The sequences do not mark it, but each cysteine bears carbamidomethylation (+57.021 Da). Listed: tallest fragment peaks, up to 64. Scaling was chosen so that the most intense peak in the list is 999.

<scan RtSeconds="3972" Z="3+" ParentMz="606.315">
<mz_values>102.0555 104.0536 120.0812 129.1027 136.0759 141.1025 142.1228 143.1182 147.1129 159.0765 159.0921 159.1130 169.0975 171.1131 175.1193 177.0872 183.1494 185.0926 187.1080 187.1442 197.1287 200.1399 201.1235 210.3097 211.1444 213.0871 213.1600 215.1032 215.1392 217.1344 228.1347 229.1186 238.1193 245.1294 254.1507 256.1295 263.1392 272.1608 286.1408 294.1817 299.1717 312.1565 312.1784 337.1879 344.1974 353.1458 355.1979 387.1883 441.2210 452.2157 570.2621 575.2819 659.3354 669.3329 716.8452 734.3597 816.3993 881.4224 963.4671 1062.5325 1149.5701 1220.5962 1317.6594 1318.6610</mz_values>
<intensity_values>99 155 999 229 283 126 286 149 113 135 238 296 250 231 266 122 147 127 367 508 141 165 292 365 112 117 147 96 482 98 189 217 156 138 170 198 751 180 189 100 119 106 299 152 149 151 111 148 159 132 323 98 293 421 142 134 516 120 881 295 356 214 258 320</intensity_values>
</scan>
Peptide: ITGLDPASVFFVEEHR - very high, 99%
Mods: none | Theoretical neutral mass: 1815.9155 Da | Matched intensity: 68% | Cleavages seen: 14 of 15 | Precursor neutral mass: 1815.923 Da
Annotated peaks: imm(E) = 102.0555 | imm(F) = 120.0812 | int. PA-CO = 141.1025 | int. GL-CO = 143.1182 | int. TG = 159.0765 | int. SV-CO = 159.1130 | int. PA = 169.0975 | int. GL = 171.1131 | y1 = 175.1193 | int. DP-CO = 185.0926 | int. SV = 187.1080 | a2 = 187.1442 | b2-H2O = 197.1287 | int. LD-CO = 201.1235 | int. DP = 213.0871 | b2 = 215.1392 | int. LD = 229.1186 | int. PAS-H2O = 238.1193 | b3-H2O = 254.1507 | int. PAS = 256.1295 | b3 = 272.1608 | int. GLD = 286.1408 | y2 = 312.1784 | int. PASV = 355.1979 | int. TGLD = 387.1883 | y3 = 441.2210 | y4 = 570.2621 | y11^2+ = 659.3354 | y5 = 669.3329 | y12^2+ = 716.8452 | y6 = 816.3993 | y7 = 963.4671 | y8 = 1062.5325 | y9 = 1149.5701 | y10 = 1220.5962 | y11 = 1317.6594 | y11 isotope = 1318.6610

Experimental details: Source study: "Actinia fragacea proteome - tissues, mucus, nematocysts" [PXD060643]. The sample under study is from Actinia fragacea. Sample details: extract: SDT buffer protein extract, trypsin digest. Proteins were proteolysed with trypsin. MS/MS on Q Exactive HF, fragmentation by HCD.